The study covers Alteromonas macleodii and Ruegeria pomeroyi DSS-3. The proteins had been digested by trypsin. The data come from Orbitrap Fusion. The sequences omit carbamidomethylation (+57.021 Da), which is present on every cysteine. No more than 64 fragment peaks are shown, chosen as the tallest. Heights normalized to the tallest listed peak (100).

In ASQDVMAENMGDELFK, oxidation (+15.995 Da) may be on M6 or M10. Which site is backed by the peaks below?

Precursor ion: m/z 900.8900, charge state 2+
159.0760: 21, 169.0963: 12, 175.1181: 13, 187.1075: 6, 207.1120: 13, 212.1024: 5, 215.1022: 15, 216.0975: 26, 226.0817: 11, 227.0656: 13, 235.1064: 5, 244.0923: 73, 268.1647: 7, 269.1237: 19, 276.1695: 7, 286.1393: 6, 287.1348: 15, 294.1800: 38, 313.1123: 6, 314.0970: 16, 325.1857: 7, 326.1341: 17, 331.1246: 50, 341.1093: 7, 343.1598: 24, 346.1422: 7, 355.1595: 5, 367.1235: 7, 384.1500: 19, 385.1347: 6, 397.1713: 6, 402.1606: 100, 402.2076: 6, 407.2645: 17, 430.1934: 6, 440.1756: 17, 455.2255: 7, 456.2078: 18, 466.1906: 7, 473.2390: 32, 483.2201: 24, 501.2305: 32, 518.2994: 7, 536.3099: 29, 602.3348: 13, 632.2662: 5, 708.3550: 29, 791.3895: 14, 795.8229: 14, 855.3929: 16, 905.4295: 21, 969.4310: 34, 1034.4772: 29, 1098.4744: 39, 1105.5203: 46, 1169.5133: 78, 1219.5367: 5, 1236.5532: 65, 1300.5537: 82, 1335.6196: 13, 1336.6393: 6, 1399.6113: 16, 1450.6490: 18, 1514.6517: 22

ion(s): y8 at 969.4310, y9 at 1098.4744 and y10 at 1169.5133 | fits: M10 | does not fit: M6. The modification is placed on M10, which gives ASQDVMAENM[Oxidation]GDELFK.

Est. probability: 99%
Annotated peaks: 159.0760 [b2]; 187.1075 [int(DV-CO)]; 215.1022 [int(DV)]; 216.0975 [int(SQ)]; 244.0923 [int(QD)]; 269.1237 [b3-H2O]; 276.1695 [y2-H2O]; 287.1348 [b3]; 294.1800 [y2]; 313.1123 [int(SQD-H2O)]; 331.1246 [int(SQD)]; 343.1598 [int(QDV)]; 346.1422 [int(DVM)]; 384.1500 [b4-H2O]; 385.1347 [b4-NH3]; 402.1606 [b4]; 407.2645 [y3]; 430.1934 [int(SQDV)]; 483.2201 [b5-H2O]; 501.2305 [b5]; 518.2994 [y4-H2O]; 536.3099 [y4]; 632.2662 [b6]; 708.3550 [y6]; 791.3895 [y7-CH4SO]; 855.3929 [y7]; 905.4295 [y8-CH4SO]; 969.4310 [y8]; 1034.4772 [y9-CH4SO]; 1098.4744 [y9]; 1105.5203 [y10-CH4SO]; 1169.5133 [y10]; 1236.5532 [y11-CH4SO]; 1300.5537 [y11]; 1335.6196 [y12-CH4SO]; 1399.6113 [y12]; 1450.6490 [y13-CH4SO]; 1514.6517 [y13]